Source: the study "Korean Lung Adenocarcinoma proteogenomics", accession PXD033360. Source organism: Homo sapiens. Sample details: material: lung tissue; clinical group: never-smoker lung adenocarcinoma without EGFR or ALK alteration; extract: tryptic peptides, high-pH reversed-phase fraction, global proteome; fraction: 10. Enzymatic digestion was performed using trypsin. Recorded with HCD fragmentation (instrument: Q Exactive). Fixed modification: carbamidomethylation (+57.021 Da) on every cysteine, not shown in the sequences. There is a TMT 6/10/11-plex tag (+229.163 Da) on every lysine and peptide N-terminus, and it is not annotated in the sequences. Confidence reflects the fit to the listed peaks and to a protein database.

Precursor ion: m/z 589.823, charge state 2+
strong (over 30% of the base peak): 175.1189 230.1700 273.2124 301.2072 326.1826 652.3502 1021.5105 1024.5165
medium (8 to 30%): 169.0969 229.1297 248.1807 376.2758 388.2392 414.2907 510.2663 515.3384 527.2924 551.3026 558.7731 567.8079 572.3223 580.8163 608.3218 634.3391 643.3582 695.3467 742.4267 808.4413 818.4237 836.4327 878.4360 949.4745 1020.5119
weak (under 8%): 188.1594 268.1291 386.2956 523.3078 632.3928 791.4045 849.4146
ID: ASYTPSPAR
Estimated probability: 99%
Other contenders: none close
Modified residues: only the fixed ones
Theoretical neutral mass: 1177.6294 Da
Cleavages seen: 6 of 8
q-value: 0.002
Protein: Splicing factor ESS-2 homolog (ESS2, Q96DF8)
Species: Homo sapiens
Peak annotations: 175.1189 (y1), 527.2924 (y5), 791.4045 (y7), 878.4360 (y8), 301.2072 (b1), 388.2392 (b2), 551.3026 (b3), 652.3502 (b4), 836.4327 (b6), 229.1297 (y2-NH3), 326.1826 (y3-NH3), 510.2663 (y5-NH3), 634.3391 (b4-H2O), 818.4237 (b6-H2O), 273.2124 (a1), 523.3078 (a3), 808.4413 (a6), 580.8163 (precursor-H2O++), 169.0969 (int. PA), 230.1700 (cleaved tag)